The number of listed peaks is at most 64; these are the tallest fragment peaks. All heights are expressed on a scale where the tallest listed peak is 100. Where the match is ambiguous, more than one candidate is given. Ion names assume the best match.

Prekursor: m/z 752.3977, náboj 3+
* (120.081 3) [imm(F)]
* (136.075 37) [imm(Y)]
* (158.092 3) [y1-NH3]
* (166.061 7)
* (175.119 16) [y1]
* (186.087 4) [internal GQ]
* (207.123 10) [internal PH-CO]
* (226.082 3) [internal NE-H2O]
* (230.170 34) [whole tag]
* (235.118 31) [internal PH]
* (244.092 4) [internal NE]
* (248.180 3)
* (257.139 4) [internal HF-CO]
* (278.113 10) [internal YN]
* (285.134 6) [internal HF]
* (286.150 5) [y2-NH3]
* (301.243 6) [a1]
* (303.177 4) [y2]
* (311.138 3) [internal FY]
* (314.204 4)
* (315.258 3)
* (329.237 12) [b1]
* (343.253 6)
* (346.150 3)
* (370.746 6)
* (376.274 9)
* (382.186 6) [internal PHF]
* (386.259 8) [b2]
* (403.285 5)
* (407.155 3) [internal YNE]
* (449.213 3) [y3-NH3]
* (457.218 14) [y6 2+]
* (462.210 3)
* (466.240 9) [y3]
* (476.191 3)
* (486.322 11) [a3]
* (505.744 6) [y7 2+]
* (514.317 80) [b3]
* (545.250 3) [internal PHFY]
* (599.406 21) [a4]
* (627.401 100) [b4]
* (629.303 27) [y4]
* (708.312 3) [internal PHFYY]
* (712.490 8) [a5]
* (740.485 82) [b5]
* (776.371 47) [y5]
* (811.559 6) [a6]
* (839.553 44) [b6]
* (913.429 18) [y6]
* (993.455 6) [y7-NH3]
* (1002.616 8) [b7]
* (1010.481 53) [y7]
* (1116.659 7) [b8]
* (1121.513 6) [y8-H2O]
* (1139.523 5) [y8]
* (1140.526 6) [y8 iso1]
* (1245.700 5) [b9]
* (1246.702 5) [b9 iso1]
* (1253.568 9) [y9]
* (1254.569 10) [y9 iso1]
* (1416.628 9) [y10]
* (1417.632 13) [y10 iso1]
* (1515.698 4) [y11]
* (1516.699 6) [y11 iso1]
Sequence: (+229.16)-VGQILVYNEPHFYYQR (confidence 0.99)
Modifications: a TMT 6/10/11-plex tag on the N-terminus
Molecular formula: C104[13C]4H156N25[15N]O27
Precursor error: -1.1 ppm
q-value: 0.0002
Organism: Drosophila melanogaster
Measured neutral mass: 2254.171 Da

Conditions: The analysed material came from Drosophila melanogaster. Experimental condition: run type: fraction series; strain: w1118; material: thorax (skeletal muscle), male; mixed conditions: age 1 week and 8 weeks; fraction: 5. Protease used: trypsin. Peptides were fragmented with HCD and the spectra were recorded on Orbitrap Fusion.